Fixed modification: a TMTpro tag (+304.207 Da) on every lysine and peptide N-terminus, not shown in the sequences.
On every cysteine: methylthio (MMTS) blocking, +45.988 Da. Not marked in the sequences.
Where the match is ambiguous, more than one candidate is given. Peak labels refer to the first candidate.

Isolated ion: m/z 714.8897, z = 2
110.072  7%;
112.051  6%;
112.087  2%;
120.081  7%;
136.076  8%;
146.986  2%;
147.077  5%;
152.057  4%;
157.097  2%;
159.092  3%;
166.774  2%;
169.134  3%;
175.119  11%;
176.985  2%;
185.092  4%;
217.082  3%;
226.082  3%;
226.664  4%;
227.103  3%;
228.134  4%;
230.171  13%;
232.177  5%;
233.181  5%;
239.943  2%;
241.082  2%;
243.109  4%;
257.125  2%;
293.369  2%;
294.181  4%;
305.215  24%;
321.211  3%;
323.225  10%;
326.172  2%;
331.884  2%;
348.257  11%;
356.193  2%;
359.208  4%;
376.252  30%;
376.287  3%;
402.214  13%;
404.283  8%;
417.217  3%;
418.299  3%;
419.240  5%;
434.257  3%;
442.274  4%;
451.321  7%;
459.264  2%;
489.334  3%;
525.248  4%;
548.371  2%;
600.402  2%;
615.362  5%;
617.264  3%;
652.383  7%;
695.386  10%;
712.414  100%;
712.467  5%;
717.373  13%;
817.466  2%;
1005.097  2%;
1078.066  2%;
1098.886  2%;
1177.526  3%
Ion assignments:
  112.087 Imm-R-NH3
  120.081 Imm-F
  175.119 y1
  227.103 int(PE)
  294.181 int(PPV)
  305.215 cleaved tag
  348.257 a1
  376.252 b1
  402.214 y3-NH3
  419.240 y3
  615.362 y5
  695.386 y6-NH3
  712.414 y6
  717.373 b4
Peptide: APEDPPVPFR
Assignment confidence: 0.98
Competing matches: none
Chemical formula: C60[13C]7H102N14[15N]2O18; Precursor error: -6.0 ppm; Bonds covered: 5 of 9; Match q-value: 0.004; Source protein: UPF0449 protein C19orf25 (C19orf25, Q9UFG5); Protein positions: 41-50; Species: Homo sapiens; Order not fixed by the main ion series: P2-D4, P6-V7, P8-F9

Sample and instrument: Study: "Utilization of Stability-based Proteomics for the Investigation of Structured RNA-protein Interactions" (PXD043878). Species of origin: Homo sapiens. The sample: strain: LNCaP; material: nuclear lysate. The digestion used trypsin. The instrument was Orbitrap Exploris 480, and the fragmentation method was HCD.